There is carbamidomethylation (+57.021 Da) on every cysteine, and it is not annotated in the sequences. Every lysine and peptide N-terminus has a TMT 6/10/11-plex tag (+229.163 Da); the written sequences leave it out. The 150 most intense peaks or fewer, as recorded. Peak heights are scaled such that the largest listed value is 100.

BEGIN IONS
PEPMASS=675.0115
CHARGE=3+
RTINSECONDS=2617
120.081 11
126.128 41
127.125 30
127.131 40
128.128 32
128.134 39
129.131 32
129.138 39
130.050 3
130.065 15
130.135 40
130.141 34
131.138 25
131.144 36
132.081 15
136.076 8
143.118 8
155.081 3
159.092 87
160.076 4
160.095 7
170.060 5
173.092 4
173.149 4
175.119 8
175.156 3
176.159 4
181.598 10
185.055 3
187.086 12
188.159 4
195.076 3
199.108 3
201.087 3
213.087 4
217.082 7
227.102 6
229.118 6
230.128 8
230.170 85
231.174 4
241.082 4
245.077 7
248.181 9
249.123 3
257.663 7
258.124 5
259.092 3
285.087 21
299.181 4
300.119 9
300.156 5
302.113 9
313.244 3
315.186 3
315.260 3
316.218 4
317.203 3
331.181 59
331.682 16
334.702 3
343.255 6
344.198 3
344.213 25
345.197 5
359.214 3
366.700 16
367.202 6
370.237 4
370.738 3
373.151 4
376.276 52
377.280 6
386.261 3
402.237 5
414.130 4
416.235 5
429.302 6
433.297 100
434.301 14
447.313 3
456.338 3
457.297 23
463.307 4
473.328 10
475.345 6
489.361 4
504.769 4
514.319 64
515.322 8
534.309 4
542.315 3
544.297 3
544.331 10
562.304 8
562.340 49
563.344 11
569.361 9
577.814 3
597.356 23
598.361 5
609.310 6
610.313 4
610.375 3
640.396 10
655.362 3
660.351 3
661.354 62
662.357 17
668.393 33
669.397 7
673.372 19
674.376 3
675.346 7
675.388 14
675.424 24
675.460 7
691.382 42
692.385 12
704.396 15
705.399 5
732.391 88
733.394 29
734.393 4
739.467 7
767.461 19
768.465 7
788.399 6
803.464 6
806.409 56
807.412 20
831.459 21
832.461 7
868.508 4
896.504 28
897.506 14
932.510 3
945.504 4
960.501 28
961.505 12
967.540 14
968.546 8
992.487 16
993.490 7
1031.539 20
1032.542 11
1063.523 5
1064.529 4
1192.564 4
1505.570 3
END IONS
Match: NLGM(ox)AVEAWDEEGK
Confidence: confident, 99%
Share of listed intensity explained: 77% | Bonds covered: 13 of 13 | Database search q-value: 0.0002 | Protein: Acetoacetyl-CoA synthetase (Aacs, Q9JMI1) | Residues: 463-476 | Organism: Rattus norvegicus | Residues the ladder does not order: none
Explained peaks:
ion	m/z
reporter ion	126.128
reporter ion	127.125
reporter ion	127.131
reporter ion	128.128
reporter ion	128.134
reporter ion	129.131
reporter ion	129.138
reporter ion	130.135
reporter ion	130.141
reporter ion	131.138
reporter ion	131.144
imm(W)	159.092
imm(W) isotope	160.095
internal EA-28	173.092
internal EA	201.087
internal DE-28	217.082
internal VE	229.118
internal AW-28	230.128
tag ion	230.170
tag ion isotope	231.174
internal EE-18	241.082
internal DE	245.077
internal AW	258.124
internal EE	259.092
internal AVE	300.156
internal WD	302.113
a1	316.218
b1	344.213
internal AWD	373.151
y1	376.276
y1 isotope	377.280
a2	429.302
y2	433.297
y2 isotope	434.301
b2	457.297
b3	514.319
b3 isotope	515.322
y3-18	544.331
y3	562.340
y3 isotope	563.344
b4-64	597.356
b4-64 isotope	598.361
b4	661.354
b4 isotope	662.357
b5-64	668.393
b5-64 isotope	669.397
y4-18	673.372
y4-18 isotope	674.376
y4	691.382
y4 isotope	692.385
a5	704.396
a5 isotope	705.399
b5	732.391
b5 isotope	733.394
b5 2nd isotope	734.393
b6-64	767.461
b6-64 isotope	768.465
y5-18	788.399
a6	803.464
y5	806.409
y5 isotope	807.412
b6	831.459
b6 isotope	832.461
b7-64	896.504
b7-64 isotope	897.506
a7	932.510
b7	960.501
b7 isotope	961.505
b8-64	967.540
b8-64 isotope	968.546
y6	992.487
y6 isotope	993.490
b8	1031.539
b8 isotope	1032.542
y7	1063.523
y7 isotope	1064.529
y8	1192.564

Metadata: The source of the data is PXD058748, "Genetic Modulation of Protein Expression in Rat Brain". The sample is from Rattus norvegicus. Sample conditions: material: whole brain. Proteins were digested with trypsin. The instrument was Orbitrap Fusion, and the fragmentation method was HCD.